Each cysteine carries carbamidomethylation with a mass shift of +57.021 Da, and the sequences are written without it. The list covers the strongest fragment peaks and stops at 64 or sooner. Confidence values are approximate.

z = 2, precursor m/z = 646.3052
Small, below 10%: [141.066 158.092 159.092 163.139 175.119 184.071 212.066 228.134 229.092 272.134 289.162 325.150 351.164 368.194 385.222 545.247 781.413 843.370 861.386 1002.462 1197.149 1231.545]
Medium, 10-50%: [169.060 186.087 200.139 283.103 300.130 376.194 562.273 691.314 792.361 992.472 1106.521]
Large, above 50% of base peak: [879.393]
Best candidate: ANNLSTEWSNR (0.99)
Modified residues: none
Elemental formula: C53H82N18O20
Calculated mass: 1290.5953 Da
Share of listed intensity explained: 87%
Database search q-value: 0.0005
Fragment assignments:
y7 879.393
b2 186.087
y6 792.361
b3 300.130
y4 562.273
y8 992.472
y9 1106.521
b3-NH3 283.103
y3 376.194
b2-NH3 169.060
internal NL-CO 200.139
y5 691.314
y1 175.119
internal NN 229.092
a3 272.134
a2 158.092
internal NL 228.134
y7-H2O 861.386
Imm-W 159.092
y4-NH3 545.247
y2 289.162

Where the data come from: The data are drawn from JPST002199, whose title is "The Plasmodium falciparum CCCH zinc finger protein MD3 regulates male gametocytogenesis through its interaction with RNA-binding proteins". Sample conditions: organism: Plasmodium falciparum. Digested with trypsin. Precursors were fragmented using HCD.